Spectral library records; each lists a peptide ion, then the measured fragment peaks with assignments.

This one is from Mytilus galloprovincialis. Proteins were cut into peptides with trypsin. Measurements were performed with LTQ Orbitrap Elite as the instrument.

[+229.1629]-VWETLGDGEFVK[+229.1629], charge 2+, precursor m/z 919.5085
188.160=13.2%
229.167=8.3%
230.170=89.1% intact tag
251.248=59.3%
255.261=59.0%
257.255=90.1%
259.262=8.4%
259.274=100.0%
301.244=27.8% a1
329.238=34.5% b1
376.276=22.0% y1
475.346=10.1% y2
515.319=15.2% b2
565.473=6.4%
616.366=10.3% a3
622.415=12.9% y3
644.360=21.8% b3
660.515=7.0%
701.383=8.1%
745.409=20.9% b4
808.476=34.9% y5
858.497=7.4% b5
980.528=22.4% y7
1030.540=26.7% b7
1032.140=7.1%
1093.606=6.7% y8
1168.329=6.9%
1194.654=19.0% y9
1202.600=9.0%
1216.602=26.9% b9
1336.664=6.9%
1377.671=6.9%
1446.224=7.6%
1509.767=22.7% y11
1525.722=8.8%
1680.867=29.3%
1688.291=8.0%
1740.250=9.3%
1796.562=8.5%
1796.816=8.8%
P(correct): 0.99

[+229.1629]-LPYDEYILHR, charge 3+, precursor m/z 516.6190
102.054=8.3% E immonium
110.071=18.2% H immonium
136.076=47.7% Y immonium
175.119=31.3% y1
230.170=28.3% intact tag
251.150=9.9% int LH
252.145=4.6%
253.242=5.5%
255.261=7.9%
257.255=8.6%
261.268=9.5%
295.151=16.1% y2-NH3
312.178=19.2% y2
315.259=20.7% a1
343.254=100.0% b1
408.236=6.4% y3-NH3
425.262=38.1% y3
440.306=6.5% b2
538.345=30.2% y4
603.371=17.5% b3
701.410=19.8% y5
718.397=70.4% b4
819.446=16.5% a5
847.439=34.9% b5
P(correct): 0.99

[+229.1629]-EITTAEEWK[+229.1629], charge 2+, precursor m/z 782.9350
177.102=9.2%
188.160=5.2%
230.170=41.4% intact tag
251.247=51.0%
257.255=100.0%
259.274=95.4%
331.218=9.4% a1
359.213=30.6% b1
376.277=17.1% y1
444.303=8.0% a2
472.295=13.9% b2
562.356=7.8% y2
572.756=5.2%
573.342=8.2% b3
592.632=6.2%
674.390=11.0% b4
677.880=4.9%
691.398=14.9% y3
731.916=4.8%
745.430=11.6% b5
820.440=9.8% y4
845.264=5.1%
874.471=18.5% b6
891.476=8.3% y5
936.080=5.4%
985.683=5.0%
992.517=13.6% y6
1003.515=19.4% b7
1079.595=5.0%
1093.572=12.2% y7
1121.692=5.9%
1244.805=7.3%
1312.595=5.5%
1336.680=9.5%
1363.699=8.3%
1406.719=13.0%
1407.733=78.5%
1408.908=5.8%
1414.380=6.6%
1501.623=6.3%
P(correct): 0.99

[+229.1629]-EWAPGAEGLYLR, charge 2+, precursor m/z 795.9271
136.076=17.8% Y immonium
175.119=22.6% y1
188.159=5.4%
230.170=39.2% intact tag
253.242=36.8%
257.255=49.1%
261.268=51.5%
317.175=8.6%
331.218=17.9% a1
355.161=10.4% int PGAE
359.212=36.3% b1
412.180=5.2% int PGAEG
434.240=4.6% y3-NH3
497.272=11.5%
517.297=9.4% a2
525.266=5.8% int PGAEGL
545.292=28.6% b2
588.333=6.1% a3
616.328=36.3% b3
621.371=17.5% y5
644.379=4.3%
660.333=4.4%
688.329=4.5%
715.418=5.4%
770.405=7.3% b5
821.452=4.0% y7
841.436=5.0% b6
878.469=5.0% y8
958.504=10.7% y9-NH3
975.524=63.4% y9
1027.501=24.8% b8
1029.538=3.9% y10-NH3
1046.563=29.7% y10
1140.586=9.4% b9
1232.639=34.4% y11
1361.673=14.7%
1416.700=5.9%
1432.718=15.4%
1433.721=100.0%
1435.724=21.9%
P(correct): 0.99

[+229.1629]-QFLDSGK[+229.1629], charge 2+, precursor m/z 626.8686
110.071=3.5%
120.081=3.3% F immonium
136.076=2.9%
173.149=3.3%
175.156=3.8%
186.153=3.4%
188.159=5.9%
229.167=2.9%
230.170=69.6% intact tag
248.181=3.1%
251.247=82.5%
253.253=5.2%
257.255=90.7%
259.262=6.4%
259.274=100.0%
330.233=9.1% a1
331.218=10.9%
351.311=4.8%
358.228=20.3% b1
359.213=9.5%
376.276=9.3% y1
433.297=8.1% y2
505.297=10.3% b2
520.328=16.9% y3
635.355=11.5% y4
733.408=15.3% b4
748.436=5.0% y5
820.436=3.6% b5
877.462=3.1% b6
892.503=4.0%
893.515=6.8%
895.510=8.7% y6
1023.566=10.1%
1077.586=4.3%
1078.575=9.4%
1093.593=6.1%
1094.608=18.9%
1095.603=70.8%
1097.605=14.5%
1251.719=4.8%
P(correct): 0.99

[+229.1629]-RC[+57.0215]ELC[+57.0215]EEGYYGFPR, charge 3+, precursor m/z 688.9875
102.055=16.1% E immonium
120.081=25.4% F immonium
133.043=10.5% C(cam) immonium
136.076=78.6% Y immonium
140.082=10.7%
175.119=10.2% y1
230.170=64.7% intact tag
251.248=73.1%
255.145=43.6% y2-NH3
255.261=80.8%
257.255=86.0%
259.262=8.8%
259.274=100.0%
272.171=18.5% y2
376.275=25.9%
476.263=19.5% y4
630.323=9.5%
636.359=10.9%
639.326=22.5% y5
658.318=18.7% b3-NH3
692.377=13.5%
763.419=9.1%
771.402=11.5% b4-NH3
802.388=15.8% y6
830.480=25.0%
859.412=52.8% y7
891.479=27.2%
970.443=9.1% y8-H2O
988.450=32.7% y8
1117.491=23.7% y9
1197.602=8.1%
1219.702=22.0%
1220.689=17.2%
1264.568=8.6%
1277.522=22.4% y10
1390.604=16.8% y11
1427.617=8.8%
1680.673=10.1%
1867.670=8.1%
1881.579=8.7%
P(correct): 0.99